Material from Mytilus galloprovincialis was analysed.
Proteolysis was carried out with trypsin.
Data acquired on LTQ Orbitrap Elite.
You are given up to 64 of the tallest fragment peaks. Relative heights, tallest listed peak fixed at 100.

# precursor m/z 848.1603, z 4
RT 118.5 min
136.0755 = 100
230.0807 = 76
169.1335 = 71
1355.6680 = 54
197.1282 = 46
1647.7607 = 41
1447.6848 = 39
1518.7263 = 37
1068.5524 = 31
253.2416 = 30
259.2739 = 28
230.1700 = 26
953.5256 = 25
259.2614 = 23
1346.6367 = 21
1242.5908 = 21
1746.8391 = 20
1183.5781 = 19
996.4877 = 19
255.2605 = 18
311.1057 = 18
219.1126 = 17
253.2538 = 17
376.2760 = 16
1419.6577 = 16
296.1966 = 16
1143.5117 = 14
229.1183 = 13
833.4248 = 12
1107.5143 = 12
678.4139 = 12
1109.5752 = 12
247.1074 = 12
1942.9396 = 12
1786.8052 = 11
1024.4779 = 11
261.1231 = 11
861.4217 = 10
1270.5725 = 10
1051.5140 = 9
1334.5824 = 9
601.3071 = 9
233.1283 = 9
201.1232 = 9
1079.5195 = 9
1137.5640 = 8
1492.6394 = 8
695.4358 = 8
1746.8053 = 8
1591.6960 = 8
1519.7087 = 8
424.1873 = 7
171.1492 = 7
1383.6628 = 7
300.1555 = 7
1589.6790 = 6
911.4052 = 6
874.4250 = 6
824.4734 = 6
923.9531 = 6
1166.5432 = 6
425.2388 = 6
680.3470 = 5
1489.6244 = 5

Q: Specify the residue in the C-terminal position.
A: Lysine, symbol K.

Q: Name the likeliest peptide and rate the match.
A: YM[Oxidation]STQQRPYYLPVVEATYDDEEYRK[TMT6plex]
Certainty: 0.99
Also possible: none

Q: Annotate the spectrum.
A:
136.0755,Imm-Y
1647.7607,y11+
1518.7263,y10+
1068.5524,y6+
230.1700,whole tag
953.5256,y5+
1346.6367,y8+
1746.8391,y12+
1183.5781,y7+
311.1057,b2+
376.2760,y1+
296.1966,int PVV
1107.5143,b9-CH4SO+
678.4139,y3-NH3+
247.1074,b2-CH4SO+
1942.9396,b16+
1334.5824,b10+
695.4358,y3+
424.1873,int PYY
1383.6628,b11-CH4SO+
300.1555,int VEA
911.4052,b7+
1166.5432,y7-NH3+
425.2388,int PVVE